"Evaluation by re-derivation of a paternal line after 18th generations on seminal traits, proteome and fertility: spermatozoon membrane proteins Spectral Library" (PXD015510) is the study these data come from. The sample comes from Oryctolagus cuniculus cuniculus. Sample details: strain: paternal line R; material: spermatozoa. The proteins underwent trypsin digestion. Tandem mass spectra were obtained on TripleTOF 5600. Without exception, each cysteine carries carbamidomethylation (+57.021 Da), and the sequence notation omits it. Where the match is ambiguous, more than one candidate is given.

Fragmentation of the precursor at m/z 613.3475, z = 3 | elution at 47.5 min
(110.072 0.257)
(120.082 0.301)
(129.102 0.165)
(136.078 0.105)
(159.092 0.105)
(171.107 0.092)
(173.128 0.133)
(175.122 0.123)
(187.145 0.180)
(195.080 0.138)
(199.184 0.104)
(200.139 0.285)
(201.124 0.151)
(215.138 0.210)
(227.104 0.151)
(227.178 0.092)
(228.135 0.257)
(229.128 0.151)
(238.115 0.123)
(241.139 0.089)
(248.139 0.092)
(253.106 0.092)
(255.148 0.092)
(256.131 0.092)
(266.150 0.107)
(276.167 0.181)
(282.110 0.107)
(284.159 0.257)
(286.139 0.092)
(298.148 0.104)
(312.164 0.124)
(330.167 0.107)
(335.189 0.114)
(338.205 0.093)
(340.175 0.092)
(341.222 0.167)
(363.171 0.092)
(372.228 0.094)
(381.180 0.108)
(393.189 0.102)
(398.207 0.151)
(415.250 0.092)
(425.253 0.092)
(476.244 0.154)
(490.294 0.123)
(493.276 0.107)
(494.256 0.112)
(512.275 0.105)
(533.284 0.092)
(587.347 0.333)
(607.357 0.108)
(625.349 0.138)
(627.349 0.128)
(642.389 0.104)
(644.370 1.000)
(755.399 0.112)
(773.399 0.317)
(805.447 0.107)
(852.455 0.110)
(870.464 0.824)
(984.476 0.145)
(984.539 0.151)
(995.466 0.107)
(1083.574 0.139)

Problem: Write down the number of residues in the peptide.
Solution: 17 residues long.

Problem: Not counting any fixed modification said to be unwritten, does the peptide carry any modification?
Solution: Nope.

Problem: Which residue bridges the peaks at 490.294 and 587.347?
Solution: A gap of 97.053 fits proline (P), residue mass 97.053.

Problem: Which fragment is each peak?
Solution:
y1: 175.122
y2: 276.167
y4: 490.294
y5: 587.347
y6: 644.370
y8: 870.464
y10: 1083.574
b2: 228.135
b3: 341.222
b6: 642.389
y3-NH3: 372.228
y6-NH3: 627.349
y7-H2O: 755.399
y8-H2O: 852.455
y10-H2O^2: 533.284
b5-NH3: 512.275
b6-NH3: 625.349
a2: 200.139
precursor-H2O^3: 607.357
internal LS-CO: 173.128
internal TL-CO: 187.145
internal LS: 201.124
internal TL: 215.138
internal PE: 227.104

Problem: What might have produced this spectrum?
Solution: LNLSTLLVNPEGPTLTR (firm, 99%)

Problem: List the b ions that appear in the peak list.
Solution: b2, b3 and b6.

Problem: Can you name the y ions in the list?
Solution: y1, y2, y4, y5, y6, y8 and y10.